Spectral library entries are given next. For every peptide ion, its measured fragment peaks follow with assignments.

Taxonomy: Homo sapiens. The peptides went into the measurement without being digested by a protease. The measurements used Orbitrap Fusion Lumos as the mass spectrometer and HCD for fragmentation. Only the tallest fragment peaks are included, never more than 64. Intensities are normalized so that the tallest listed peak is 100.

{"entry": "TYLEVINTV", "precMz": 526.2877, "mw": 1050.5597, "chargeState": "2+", "mzs": [118.086,120.081,122.054,129.103,132.102,136.076,173.129,184.073,185.165,186.124,188.103,198.087,201.123,215.139,216.098,219.134,228.134,229.118,229.155,237.109,237.123,242.150,243.134,249.160,265.118,270.145,277.155,282.181,298.140,315.166,316.151,329.182,333.179,336.256,342.203,378.202,385.223,406.198,411.224,427.294,428.250,455.288,475.220,477.275,479.251,484.191,486.274,489.235,499.210,505.268,507.245,530.341,561.292,578.321,588.303,606.314,643.425,656.360,670.379,701.390,710.354,719.397,756.510,769.444], "intensities": [13,8,3,6,3,10,4,7,3,4,6,3,13,3,16,27,6,8,3,3,100,3,15,4,33,4,3,4,9,24,7,5,4,4,20,11,3,5,5,3,13,4,3,3,3,3,3,5,7,5,18,10,3,4,12,19,9,4,3,3,4,5,4,10], "ann": ["y1","","","","","Imm-Y","","","","","internal-NT-CO","internal-NT-H2O","y2-H2O","internal-LE-CO","internal-NT","y2","internal-IN","internal-EV","","","a2","","internal-LE","internal-YL-CO","b2","","internal-YL","","","y3-H2O","y3-NH3","internal-INT","y3","","internal-LEV","b3","","internal-YLE","","","y4-H2O","internal-LEVI","","","a4","","","b4-H2O","","internal-YLEV","b4","","","a5","b5-H2O","b5","","y6-H2O","","b6-H2O","","b6","","y7-H2O"]}
Posterior probability: 99%